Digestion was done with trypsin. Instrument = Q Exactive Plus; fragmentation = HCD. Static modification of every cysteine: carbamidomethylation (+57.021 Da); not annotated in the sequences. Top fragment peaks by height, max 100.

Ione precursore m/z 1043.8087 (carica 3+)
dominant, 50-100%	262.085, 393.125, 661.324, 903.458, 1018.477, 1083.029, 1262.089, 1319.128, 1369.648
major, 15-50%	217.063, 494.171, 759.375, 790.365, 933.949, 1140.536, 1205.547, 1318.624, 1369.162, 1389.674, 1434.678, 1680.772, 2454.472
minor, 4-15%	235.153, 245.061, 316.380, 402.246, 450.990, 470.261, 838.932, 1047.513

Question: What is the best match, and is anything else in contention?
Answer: M[Oxidation]NMTINEDALNWYKEELDLESGDQVR (confidence 0.99)

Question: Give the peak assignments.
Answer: [(402.246, "y3"), (661.324, "y6"), (790.365, "y7"), (903.458, "y8"), (1018.477, "y9"), (1389.674, "y12"), (759.375, "y13^2"), (933.949, "y15^2"), (1047.513, "y17^2"), (1083.029, "y18^2"), (1140.536, "y19^2"), (1262.089, "y21^2"), (1318.624, "y22^2"), (1369.162, "y23^2"), (1434.678, "y24^2"), (262.085, "b2"), (393.125, "b3"), (494.171, "b4"), (245.061, "b2-NH3"), (1319.128, "y22^2+i")]

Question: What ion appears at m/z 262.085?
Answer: Assignment for m/z 262.085: b2, i.e. the first 2 residues (MN), charge 1+.

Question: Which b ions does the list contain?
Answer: b2, b3 and b4.

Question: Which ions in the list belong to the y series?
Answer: y3, y6, y7, y8, y9, y12, y13, y15, y17, y18, y19, y21, y22, y23 and y24.

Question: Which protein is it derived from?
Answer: Pyruvate dehydrogenase inhibitor (pdhI, Q45063, Bacillus subtilis), residues 1 to 26.